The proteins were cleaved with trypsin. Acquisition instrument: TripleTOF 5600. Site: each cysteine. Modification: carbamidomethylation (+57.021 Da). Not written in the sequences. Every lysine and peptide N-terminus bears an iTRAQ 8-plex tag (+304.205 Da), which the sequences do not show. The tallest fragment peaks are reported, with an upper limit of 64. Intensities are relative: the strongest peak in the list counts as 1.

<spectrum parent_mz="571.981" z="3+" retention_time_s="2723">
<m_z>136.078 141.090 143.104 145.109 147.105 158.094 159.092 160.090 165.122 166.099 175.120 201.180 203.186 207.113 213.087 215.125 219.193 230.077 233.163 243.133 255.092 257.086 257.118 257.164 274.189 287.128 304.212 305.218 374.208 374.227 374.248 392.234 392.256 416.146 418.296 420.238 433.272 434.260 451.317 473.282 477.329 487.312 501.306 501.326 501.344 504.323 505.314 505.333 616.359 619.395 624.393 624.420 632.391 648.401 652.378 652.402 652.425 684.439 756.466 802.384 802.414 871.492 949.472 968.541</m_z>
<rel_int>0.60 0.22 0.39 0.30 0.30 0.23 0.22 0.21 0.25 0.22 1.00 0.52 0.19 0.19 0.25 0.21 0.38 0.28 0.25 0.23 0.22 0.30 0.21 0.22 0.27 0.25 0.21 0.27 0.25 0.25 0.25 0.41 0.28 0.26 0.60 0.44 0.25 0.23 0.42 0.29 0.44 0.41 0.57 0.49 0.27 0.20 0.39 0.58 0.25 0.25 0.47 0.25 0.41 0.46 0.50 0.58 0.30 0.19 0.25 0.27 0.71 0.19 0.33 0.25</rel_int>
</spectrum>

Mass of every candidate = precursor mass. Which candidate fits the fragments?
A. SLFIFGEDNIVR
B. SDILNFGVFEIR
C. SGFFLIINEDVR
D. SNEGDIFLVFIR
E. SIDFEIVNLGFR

Option A: SLFIFGEDNIVR. Totals of matched b and y ions: 6 for A, 1 for B, 2 for C, 1 for D and 2 for E.

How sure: 0.90
Fragment assignments:
| m/z | ion |
|---|---|
| 158.094 | y1-NH3 |
| 175.120 | y1 |
| 257.164 | y2-NH3 |
| 274.189 | y2 |
| 374.248 | internal-LFI |
| 416.146 | internal-GEDN |
| 505.333 | b2 |
| 652.402 | b3 |
| 802.414 | y7 |
| 949.472 | y8 |